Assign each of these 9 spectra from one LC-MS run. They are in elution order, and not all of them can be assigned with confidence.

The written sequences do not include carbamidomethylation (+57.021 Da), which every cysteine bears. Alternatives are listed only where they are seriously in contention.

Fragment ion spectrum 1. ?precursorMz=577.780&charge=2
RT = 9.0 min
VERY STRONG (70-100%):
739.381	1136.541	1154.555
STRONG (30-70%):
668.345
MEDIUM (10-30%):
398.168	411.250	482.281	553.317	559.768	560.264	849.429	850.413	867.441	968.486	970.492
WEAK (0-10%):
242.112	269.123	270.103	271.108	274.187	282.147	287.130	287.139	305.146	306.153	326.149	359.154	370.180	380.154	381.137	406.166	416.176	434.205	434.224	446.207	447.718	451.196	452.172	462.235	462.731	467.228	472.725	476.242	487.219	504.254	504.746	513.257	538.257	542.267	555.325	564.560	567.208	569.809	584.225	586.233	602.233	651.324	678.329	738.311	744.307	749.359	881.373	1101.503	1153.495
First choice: EGTQADAAHVR, 99%
Identified fragments:
274.19: y2
398.17: b4-H2O
411.25: y3
416.18: b4
434.22: y8^2
482.28: y4
487.22: b5
504.25: y10-H2O^2
504.75: y10-NH3^2
513.26: y10^2
553.32: y5
584.23: b6-H2O
602.23: b6
651.32: y6-NH3
668.35: y6
739.38: y7
744.31: b8
849.43: y8-H2O
850.41: y8-NH3
867.44: y8
881.37: b9
968.49: y9
1154.56: prec

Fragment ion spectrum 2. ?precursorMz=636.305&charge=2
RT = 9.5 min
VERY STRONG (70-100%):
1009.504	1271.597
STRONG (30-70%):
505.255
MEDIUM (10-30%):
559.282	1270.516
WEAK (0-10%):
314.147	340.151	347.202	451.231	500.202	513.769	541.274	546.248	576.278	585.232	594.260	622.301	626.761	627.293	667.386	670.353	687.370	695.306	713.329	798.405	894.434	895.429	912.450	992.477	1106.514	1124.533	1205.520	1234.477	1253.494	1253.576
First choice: FDPNQ[Ammonia-loss]KPDTAR, 45%; else FDPN[Ammonia-loss]QKPDTAR, 30%; else something else, 25%
Too few site-determining ions to place the modification firmly.
Identified fragments (first sequence):
347.20: y3
451.23: internal PNQ[Ammonia-loss]K
505.26: y9^2
541.27: y5-H2O
559.28: y5
585.23: b5
627.29: prec-H2O^2
670.35: y6-NH3
687.37: y6
695.31: b6-H2O
713.33: b6
798.41: y7
894.43: y8-H2O
895.43: y8-NH3
912.45: y8
992.48: y9-NH3
1009.50: y9
1106.51: y10-H2O
1124.53: y10
1271.60: prec

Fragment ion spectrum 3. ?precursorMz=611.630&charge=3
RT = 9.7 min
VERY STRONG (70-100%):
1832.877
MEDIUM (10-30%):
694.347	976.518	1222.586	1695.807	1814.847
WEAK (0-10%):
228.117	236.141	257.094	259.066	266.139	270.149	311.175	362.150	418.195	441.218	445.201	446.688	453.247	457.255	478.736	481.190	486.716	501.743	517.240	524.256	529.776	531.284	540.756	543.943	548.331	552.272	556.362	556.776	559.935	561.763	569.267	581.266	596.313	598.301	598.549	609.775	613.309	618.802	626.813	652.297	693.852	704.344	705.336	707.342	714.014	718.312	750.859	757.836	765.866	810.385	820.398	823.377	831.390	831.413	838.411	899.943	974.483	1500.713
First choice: HGTDAVHGNLHYIN[Deamidated]GAR, 95%
Identified fragments:
445.20: b9^2
501.74: b10^2
529.78: y9^2
531.28: y5
561.76: b11-NH3^2
581.27: b6
626.81: y11^2
694.35: y6
765.87: b14^2
831.41: y7
1695.81: y16
1832.88: prec

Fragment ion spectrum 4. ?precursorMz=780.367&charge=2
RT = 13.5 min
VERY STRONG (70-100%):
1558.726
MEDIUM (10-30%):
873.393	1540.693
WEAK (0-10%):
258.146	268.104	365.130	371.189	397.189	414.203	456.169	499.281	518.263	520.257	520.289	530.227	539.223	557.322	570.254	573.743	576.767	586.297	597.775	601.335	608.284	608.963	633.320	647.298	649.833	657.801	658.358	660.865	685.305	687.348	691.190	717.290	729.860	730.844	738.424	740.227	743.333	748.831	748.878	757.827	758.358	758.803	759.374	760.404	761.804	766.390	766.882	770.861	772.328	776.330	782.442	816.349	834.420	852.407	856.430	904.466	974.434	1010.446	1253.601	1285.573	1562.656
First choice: VFTTHTPEEAGNEK, 85%; else something else, 15%
Identified fragments:
258.15: y2-H2O
518.26: y5
576.77: b11-H2O^2
586.30: b5
597.78: y11-H2O^2
647.30: y6
687.35: b6
730.84: y13^2
766.39: b7-H2O
776.33: y7
873.39: y8
974.43: y9

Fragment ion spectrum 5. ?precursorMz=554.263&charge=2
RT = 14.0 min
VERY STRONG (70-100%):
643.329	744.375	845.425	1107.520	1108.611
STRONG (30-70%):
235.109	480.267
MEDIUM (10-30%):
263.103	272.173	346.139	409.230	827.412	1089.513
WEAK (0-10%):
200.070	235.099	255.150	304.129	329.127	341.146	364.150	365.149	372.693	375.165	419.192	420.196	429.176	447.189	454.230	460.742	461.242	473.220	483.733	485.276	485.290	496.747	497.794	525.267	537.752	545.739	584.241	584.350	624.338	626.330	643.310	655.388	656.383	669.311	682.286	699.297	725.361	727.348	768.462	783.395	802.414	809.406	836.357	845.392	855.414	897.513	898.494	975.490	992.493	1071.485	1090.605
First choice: DFTTYAHPR, 99%
Identified fragments:
235.11: a2
263.10: b2
272.17: y2
346.14: b3-H2O
364.15: b3
372.69: y6^2
409.23: y3
447.19: b4-H2O
480.27: y4
496.75: y8^2
643.33: y5
699.30: b6
727.35: y6-NH3
744.38: y6
827.41: y7-H2O
836.36: b7
845.43: y7
992.49: y8
1107.52: prec

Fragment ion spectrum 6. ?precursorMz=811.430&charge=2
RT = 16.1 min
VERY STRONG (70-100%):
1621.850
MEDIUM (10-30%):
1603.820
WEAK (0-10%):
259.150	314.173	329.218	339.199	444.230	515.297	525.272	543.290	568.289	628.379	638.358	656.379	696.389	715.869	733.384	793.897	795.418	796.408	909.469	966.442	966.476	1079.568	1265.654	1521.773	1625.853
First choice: VGTVWLGNGGLAANHR, 90%
Identified fragments:
339.20: b4-H2O
515.30: a5
525.27: b5-H2O
543.29: b5
568.29: y5
628.38: a6
638.36: b6-H2O
656.38: b6
715.87: b15-NH3^2
733.38: y14^2
795.42: y8
909.47: y9
966.48: y10
1079.57: y11
1265.65: y12
1621.85: prec

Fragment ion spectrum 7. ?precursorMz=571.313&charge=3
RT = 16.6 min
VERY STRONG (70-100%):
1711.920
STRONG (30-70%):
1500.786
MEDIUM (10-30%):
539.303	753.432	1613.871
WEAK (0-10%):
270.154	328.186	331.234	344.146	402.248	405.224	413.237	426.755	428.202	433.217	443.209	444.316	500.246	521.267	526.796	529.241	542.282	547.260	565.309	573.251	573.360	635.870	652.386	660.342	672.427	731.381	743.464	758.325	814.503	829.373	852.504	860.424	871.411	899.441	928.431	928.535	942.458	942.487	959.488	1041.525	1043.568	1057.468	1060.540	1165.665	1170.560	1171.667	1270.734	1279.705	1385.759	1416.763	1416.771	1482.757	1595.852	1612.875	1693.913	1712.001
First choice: [Glu->pyro-Glu]-EALHNIAEVTLHNIR, 70%; else something else, 30%
Identified fragments:
270.15: y4^2
402.25: y3
405.22: a4
413.24: internal IAEV
426.76: y7^2
433.22: b4
526.80: y9^2
539.30: y4
547.26: b5
565.31: prec-H2O^3
652.39: y5
660.34: b6
731.38: b7
753.43: y6
852.50: y7
860.42: b8
942.46: b9-NH3
959.49: b9
1060.54: b10
1165.67: y10
1279.71: y11
1416.77: y12
1711.92: prec

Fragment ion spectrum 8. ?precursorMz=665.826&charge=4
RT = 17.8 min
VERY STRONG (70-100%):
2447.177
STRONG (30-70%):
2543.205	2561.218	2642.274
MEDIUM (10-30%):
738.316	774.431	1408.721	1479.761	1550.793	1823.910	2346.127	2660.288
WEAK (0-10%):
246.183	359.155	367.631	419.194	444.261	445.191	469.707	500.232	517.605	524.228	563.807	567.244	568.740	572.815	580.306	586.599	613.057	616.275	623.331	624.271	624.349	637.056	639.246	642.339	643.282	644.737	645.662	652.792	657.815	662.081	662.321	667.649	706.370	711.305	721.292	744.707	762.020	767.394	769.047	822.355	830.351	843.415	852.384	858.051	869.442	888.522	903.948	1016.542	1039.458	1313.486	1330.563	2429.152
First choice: VNTN[Deamidated]GNHVSWAAYTQELGDKDIVK, 75%; else VN[Deamidated]TNGNHVSWAAYTQELGDKDIVK, 10%; else VNTNGN[Deamidated]HVSWAAYTQELGDKDIVK, 5%
Too few site-determining ions to place the modification firmly.
Identified fragments (first sequence):
246.18: y2
359.16: internal TQE
419.19: b8^2
444.26: y8^2
517.61: y14^3
563.81: y10-H2O^2
572.82: y10^2
623.33: y11^2
721.29: b7-NH3
738.32: b7
767.39: y14-NH3^2
774.43: y7
903.95: y16-NH3^2
1408.72: y12
1479.76: y13
1550.79: y14
1823.91: y16
2346.13: y21
2429.15: y22-H2O
2447.18: y22
2543.21: y23-H2O
2561.22: y23
2660.29: prec

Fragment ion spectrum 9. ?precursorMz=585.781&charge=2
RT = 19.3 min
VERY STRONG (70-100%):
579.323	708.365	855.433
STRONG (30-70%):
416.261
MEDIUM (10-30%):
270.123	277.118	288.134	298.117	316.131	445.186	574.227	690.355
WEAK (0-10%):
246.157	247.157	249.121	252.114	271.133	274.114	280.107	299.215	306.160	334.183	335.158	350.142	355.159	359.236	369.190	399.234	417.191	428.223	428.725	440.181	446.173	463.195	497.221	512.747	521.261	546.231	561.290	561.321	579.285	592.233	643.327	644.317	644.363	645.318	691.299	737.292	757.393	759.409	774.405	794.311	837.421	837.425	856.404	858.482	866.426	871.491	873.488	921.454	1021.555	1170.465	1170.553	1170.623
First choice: EWFEYGLAR, 99%
Identified fragments:
246.16: y2
249.12: internal FE-CO
277.12: internal FE
288.13: a2
298.12: b2-H2O
316.13: b2
359.24: y3
399.23: y4-NH3
416.26: y4
428.22: y7^2
440.18: internal FEY
445.19: b3-H2O
463.20: b3
512.75: y8-NH3^2
521.26: y8^2
574.23: b4-H2O
579.32: y5
592.23: b4
690.36: y6-H2O
708.37: y6
737.29: b5-H2O
794.31: b6-H2O
837.43: y7-H2O
855.43: y7
1170.55: prec

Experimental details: This sample is of Akkermansia muciniphila ATCC BAA-835 origin. The study asks how glycans shape growth and protein expression of Akkermansia muciniphila, Bifidobacterium breve and Bifidobacterium longum in monoculture and pairwise co-culture. Cultures were grown anaerobically for 24 h in BHI base medium alone or with glucose + N-acetylglucosamine, mucin or arabinoxylan, with three biological replicates each, and analysed by label-free proteomics. Sample details: strain: ATCC BAA-835; treatment: monoculture; medium: BHI base medium; material: cell pellet; time: 24 h. Protease: trypsin. The instrument in this experiment was timsTOF Pro.